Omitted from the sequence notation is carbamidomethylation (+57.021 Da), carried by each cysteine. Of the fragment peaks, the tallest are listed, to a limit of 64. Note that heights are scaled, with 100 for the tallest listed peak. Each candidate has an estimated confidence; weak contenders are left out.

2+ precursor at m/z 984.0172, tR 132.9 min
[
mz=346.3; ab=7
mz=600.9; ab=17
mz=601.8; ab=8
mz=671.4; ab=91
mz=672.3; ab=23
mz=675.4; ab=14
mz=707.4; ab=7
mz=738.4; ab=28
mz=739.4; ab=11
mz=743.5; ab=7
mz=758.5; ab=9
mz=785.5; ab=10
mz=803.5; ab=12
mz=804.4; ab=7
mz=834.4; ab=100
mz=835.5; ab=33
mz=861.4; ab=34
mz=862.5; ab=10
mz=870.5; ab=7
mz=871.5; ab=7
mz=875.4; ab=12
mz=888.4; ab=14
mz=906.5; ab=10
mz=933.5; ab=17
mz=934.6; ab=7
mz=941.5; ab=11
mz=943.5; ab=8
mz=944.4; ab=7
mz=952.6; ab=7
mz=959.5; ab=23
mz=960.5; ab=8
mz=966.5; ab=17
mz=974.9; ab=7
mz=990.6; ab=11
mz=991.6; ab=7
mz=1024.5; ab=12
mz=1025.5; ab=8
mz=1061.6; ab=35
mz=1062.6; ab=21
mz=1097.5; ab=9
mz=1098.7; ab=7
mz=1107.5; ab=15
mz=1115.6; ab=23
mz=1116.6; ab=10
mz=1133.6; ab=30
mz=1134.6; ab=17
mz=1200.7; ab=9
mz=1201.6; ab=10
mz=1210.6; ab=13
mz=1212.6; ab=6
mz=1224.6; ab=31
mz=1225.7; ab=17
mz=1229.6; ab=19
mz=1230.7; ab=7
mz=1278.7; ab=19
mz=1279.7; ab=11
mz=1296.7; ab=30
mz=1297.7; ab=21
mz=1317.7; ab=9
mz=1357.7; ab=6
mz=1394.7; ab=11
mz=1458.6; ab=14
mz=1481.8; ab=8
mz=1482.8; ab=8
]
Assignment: ASTILSGLYAGVYPLDNGR
Conf.: firm
PTMs: none; Chemical formula: C88H139N23O28; Monoisotopic mass: 1966.0160 Da; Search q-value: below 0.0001; Order taken from the database: A1-L5, G7-L8, P14-D16, N17-R19
Marked peaks: {"y3 +NGR": 346.3, "y6 +PLD": 671.4, "y7 +Y": 834.4, "y8 +V": 933.5, "y9 +G": 990.6, "y10 +A": 1061.6, "y11 +Y": 1224.6, "y13 +GL": 1394.7, "y14 +S": 1481.8, "b8": 743.5, "b9 +Y": 906.5, "b12 +AGV": 1133.6, "b13 +Y": 1296.7, "b9-18": 888.4, "b10-18": 959.5, "b12-18": 1115.6, "b13-18": 1278.7, "y6 M+1": 672.3, "y7 M+1": 835.5, "y8 M+1": 934.6, "b10-18 M+1": 960.5, "y9 M+1": 991.6, "y10 M+1": 1062.6, "b12-18 M+1": 1116.6, "b12 M+1": 1134.6, "y11 M+1": 1225.7, "b13-18 M+1": 1279.7, "b13 M+1": 1297.7, "y14 M+1": 1482.8}

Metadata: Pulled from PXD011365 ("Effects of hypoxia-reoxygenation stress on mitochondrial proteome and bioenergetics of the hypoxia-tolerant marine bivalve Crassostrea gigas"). organism=Magallana gigas. The digesting enzyme was trypsin. Fragmentation type: CID. Fragment tolerance: 0.5 m/z.